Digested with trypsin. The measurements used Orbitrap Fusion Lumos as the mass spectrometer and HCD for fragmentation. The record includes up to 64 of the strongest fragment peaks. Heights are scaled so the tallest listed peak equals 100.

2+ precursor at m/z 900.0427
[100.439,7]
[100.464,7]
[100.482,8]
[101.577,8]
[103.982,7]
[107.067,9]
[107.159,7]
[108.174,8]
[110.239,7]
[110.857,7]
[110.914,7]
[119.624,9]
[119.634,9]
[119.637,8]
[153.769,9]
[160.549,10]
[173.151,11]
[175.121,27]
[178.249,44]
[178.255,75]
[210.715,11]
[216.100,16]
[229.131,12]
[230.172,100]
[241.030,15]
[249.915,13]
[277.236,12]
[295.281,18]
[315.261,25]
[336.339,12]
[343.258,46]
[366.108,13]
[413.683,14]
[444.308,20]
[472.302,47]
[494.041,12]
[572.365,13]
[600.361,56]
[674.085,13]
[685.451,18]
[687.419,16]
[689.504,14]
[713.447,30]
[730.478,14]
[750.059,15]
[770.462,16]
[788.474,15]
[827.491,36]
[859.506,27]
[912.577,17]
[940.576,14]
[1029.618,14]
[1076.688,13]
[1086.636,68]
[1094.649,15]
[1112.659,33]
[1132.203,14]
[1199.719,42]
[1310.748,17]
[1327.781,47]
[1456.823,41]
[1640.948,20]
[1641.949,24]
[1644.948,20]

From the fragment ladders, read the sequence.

The neutral mass calculated from the precursor m/z 900.0427 and charge 2+ is 1798.071 Da.

Take water plus a proton (19.018) as the start and read the y series from the C-terminus:
y1 175.121: +156.103 = R
y ion 687.419: +512.298 = unidentified residues
y ion 788.474: +101.055 = T
y ion 859.506: +71.032 = A
y ion 1029.618: +170.112 = tentatively A + V, or G + L/I, order unknown
y ion 1086.636: +57.018 = G
y ion 1199.719: +113.083 = L/I
y ion 1327.781: +128.062 = Q
y ion 1456.823: +129.042 = E
The gap from the last y ion to the whole peptide (MH+) is 342.26, which corresponds to L/I with the terminal +229.16

We read the b series from the N-terminus, starting from a proton (1.007):
b1 343.258: +342.251 = L/I with the terminal +229.16
b2 472.302: +129.044 = E
b3 600.361: +128.059 = Q
b4 713.447: +113.086 = L/I
b5 770.462: +57.015 = G
b6 827.491: +57.029 = G
b7 940.576: +113.085 = L/I
b9 1112.659: +172.083 = tentatively A + T, order unknown

That gives [+229.1629]-LEQLGGLAT[512.298]R; these steps do not settle the rest. Any L could be I.

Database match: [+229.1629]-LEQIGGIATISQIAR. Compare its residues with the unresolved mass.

- ISQIA: calculated 512.296, observed 512.298
The peptide's calculated mass is 1798.052 Da.

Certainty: confident, 99%
Fragment assignments: intact tag = 230.172, y11 = 1086.636, b3 = 600.361, b2 = 472.302, y13 = 1327.781, b1 = 343.258, y12 = 1199.719, y14 = 1456.823, b6 = 827.491, b9 = 1112.659, b4 = 713.447, y8 = 859.506, y1 = 175.121, a1 = 315.261, a2 = 444.308, a4 = 685.451, y13-NH3 = 1310.748, a7 = 912.577, b5 = 770.462, y6 = 687.419, internal-SQ = 216.100, y7 = 788.474, b9-H2O = 1094.649, b7 = 940.576, y10 = 1029.618, a3 = 572.365, y2-NH3 = 229.131